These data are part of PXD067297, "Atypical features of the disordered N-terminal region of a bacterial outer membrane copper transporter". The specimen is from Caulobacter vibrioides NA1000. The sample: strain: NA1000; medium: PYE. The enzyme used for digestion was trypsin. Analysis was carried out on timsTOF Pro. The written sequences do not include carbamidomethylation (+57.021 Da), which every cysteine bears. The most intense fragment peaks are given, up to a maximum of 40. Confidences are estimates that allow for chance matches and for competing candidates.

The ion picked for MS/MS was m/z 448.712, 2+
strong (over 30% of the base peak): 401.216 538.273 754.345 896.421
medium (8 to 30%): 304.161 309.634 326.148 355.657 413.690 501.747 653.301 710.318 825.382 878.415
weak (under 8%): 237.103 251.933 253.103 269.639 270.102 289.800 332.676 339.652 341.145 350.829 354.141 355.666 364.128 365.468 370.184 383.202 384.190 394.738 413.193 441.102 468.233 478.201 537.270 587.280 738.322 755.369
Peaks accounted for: y2+ +ER 304.161, y3+ +P 401.216, y4+ +H 538.273, y4++ 269.639, y5+ +D 653.301, y6+ +T 754.345, y7+ +A 825.382, y7++ 413.193, y3-H2O+ 383.202, y3-NH3+ 384.190, b4-H2O+ 341.145, b5-H2O+ 478.201, p+ 896.421, internal-TDH 354.141
Sequences that fit:
#1 AATDHPER - probable
Modifications: none; Calculated mass: 895.4148 Da; Share of listed intensity explained: 65%; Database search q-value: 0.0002; From protein: Thymidylate synthase (thyA, Q9A6H0); Protein positions: 11-18; Precursor neutral mass: 895.409 Da